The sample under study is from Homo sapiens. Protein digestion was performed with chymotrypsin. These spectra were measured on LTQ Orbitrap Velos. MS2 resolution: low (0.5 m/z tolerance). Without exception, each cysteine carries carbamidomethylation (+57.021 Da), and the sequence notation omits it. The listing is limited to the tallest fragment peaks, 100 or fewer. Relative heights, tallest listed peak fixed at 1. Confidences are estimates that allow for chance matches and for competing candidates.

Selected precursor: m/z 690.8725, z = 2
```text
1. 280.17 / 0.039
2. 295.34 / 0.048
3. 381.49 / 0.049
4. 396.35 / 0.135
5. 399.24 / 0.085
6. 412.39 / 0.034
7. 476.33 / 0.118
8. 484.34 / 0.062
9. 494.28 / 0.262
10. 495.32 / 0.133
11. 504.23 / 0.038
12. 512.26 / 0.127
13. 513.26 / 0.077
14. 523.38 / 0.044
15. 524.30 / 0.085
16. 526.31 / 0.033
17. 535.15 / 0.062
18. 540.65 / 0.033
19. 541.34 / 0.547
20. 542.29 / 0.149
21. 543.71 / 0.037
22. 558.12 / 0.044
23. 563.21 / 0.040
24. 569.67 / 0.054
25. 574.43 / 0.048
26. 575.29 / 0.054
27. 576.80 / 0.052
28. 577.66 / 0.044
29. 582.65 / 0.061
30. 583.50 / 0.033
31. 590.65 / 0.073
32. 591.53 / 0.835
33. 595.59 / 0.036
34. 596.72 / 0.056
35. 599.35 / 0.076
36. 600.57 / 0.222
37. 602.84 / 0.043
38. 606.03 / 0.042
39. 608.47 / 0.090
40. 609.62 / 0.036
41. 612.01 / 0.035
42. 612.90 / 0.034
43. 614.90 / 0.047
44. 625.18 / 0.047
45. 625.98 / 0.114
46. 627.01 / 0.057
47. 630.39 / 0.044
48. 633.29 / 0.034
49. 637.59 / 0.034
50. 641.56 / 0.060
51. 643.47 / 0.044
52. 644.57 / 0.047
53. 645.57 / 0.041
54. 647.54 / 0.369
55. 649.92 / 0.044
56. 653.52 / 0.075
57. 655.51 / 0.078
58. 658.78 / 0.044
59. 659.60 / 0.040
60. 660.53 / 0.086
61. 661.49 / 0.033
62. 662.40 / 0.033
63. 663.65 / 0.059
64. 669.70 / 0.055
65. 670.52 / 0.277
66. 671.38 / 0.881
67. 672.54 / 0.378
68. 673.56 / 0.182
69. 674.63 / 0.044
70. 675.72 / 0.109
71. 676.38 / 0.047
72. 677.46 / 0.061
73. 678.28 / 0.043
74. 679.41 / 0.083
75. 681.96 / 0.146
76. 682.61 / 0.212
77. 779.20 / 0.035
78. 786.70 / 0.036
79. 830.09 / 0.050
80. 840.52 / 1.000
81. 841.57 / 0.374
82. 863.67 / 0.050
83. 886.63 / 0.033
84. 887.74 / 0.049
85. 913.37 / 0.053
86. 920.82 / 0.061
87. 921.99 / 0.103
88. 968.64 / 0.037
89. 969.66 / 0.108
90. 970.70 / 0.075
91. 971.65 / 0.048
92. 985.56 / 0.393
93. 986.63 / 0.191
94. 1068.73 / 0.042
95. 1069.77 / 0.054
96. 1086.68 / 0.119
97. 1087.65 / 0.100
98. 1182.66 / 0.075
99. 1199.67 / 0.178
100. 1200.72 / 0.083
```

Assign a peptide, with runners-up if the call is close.
ALNLEFPTVTLY, 99%

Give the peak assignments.
y2 = 295.34; y3 = 396.35; b4 = 412.39; y4 = 495.32; b5-H2O = 523.38; b5-NH3 = 524.30; b5 = 541.34; b5 13C = 542.29; b6-NH3 = 671.38; b6-NH3 13C = 672.54; parent-H2O^2 = 681.96; y7 = 840.52; y7 13C = 841.57; b8 = 886.63; b9-NH3 = 968.64; y8 = 969.66; y8 13C = 970.70; b9 = 985.56; b9 13C = 986.63; b10 = 1086.68; b10 13C = 1087.65; b11-NH3 = 1182.66; b11 = 1199.67; b11 13C = 1200.72

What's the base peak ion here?
The peak at m/z 840.52 is the ion y7, which here means the last 7 residues (FPTVTLY), charge 1+.

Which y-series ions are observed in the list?
y2, y3, y4, y7 and y8.

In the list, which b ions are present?
b4, b5, b8, b9, b10 and b11.

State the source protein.
Calsyntenin-3 (CLSTN3, Q9BQT9), residues 451 to 462.